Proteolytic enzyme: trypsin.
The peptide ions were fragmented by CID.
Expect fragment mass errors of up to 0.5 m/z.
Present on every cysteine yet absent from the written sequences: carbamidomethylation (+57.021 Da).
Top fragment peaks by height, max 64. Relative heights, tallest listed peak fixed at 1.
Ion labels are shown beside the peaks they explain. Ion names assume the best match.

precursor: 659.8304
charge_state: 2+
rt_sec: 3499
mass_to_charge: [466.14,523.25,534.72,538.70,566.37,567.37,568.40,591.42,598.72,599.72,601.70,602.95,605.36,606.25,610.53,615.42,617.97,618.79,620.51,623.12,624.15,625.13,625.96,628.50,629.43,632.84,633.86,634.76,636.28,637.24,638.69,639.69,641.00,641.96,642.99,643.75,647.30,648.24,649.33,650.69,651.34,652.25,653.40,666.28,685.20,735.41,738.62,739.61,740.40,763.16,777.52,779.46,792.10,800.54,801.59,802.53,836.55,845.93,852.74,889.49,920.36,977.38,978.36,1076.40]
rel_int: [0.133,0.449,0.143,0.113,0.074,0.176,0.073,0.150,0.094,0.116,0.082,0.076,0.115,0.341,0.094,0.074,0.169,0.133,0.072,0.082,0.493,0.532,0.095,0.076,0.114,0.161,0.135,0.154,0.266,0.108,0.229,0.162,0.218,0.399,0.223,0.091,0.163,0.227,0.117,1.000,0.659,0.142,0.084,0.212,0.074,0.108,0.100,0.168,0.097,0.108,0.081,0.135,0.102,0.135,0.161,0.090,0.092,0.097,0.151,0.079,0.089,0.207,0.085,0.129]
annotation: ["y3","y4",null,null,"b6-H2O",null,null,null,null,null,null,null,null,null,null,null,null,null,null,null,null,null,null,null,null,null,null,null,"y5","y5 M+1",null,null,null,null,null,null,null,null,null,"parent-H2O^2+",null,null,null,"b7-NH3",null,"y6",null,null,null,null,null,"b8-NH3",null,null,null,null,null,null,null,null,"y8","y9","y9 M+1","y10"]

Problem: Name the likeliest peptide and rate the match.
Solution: QNVGGQVLGYFH, firm, 99%

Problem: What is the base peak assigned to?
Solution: The peak at m/z 650.69 belongs to parent-H2O^2+, i.e. the whole peptide after loss of water.

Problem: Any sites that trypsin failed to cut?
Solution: No site was missed.

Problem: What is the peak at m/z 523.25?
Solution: Identity of m/z 523.25: y4 - the last 4 residues (GYFH), charge 1+.